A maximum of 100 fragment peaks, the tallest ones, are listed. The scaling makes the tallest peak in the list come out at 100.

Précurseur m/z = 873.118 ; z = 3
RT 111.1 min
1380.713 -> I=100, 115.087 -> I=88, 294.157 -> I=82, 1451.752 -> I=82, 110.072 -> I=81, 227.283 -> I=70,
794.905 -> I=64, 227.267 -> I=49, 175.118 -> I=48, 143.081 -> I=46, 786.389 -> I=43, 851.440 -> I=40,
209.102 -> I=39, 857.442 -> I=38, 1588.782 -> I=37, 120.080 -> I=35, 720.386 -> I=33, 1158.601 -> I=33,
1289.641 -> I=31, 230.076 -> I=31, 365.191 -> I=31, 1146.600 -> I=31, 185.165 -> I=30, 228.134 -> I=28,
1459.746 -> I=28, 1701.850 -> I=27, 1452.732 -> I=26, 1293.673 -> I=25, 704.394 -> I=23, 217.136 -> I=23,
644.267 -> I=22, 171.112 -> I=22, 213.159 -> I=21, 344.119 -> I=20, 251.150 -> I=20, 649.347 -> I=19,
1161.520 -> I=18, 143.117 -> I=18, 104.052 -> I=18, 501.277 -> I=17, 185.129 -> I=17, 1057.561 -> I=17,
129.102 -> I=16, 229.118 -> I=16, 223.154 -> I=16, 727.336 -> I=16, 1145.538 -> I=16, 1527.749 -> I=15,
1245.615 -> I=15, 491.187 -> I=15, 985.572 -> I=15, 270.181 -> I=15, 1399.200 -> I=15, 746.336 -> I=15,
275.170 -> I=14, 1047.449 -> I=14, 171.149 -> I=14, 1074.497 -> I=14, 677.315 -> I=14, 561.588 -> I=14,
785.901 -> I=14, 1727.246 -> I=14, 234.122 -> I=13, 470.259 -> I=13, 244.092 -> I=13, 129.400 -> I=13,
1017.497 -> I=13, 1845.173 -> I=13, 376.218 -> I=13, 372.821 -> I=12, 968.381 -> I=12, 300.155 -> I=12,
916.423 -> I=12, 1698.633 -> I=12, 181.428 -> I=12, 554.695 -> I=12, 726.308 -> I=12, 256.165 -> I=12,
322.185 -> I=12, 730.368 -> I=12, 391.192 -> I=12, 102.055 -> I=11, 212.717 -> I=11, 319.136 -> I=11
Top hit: [Carbamyl]-VINDNFGIIEGLMTTVHATTATQK
Certainty: 0.75
Observed mass: 2616.332 Da
Marked peaks: {"y2 +QK": 275.170, "y3 +T": 376.218, "y6 +TTA": 649.347, "y7 +A": 720.386, "y8 +H": 857.442, "y10 +TV": 1057.561, "y12 +MT": 1289.641, "y15 +EGL": 1588.782, "y15 2+": 794.905, "y16 2+ +I": 851.440, "b1 +[Carbamyl]-V": 143.081, "b2 +I": 256.165, "b6": 746.336, "b13": 1459.746, "y1-H2O": 129.102, "y15-H2O 2+": 785.901, "y15-NH3 2+": 786.389, "a1": 115.087, "internal-IEG": 300.155, "internal-NDN": 344.119, "internal-NDNF": 491.187, "Imm-E": 102.055, "Imm-M": 104.052, "Imm-H": 110.072, "Imm-F": 120.080}

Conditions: The proteins had been digested by trypsin. The fragments were produced by HCD.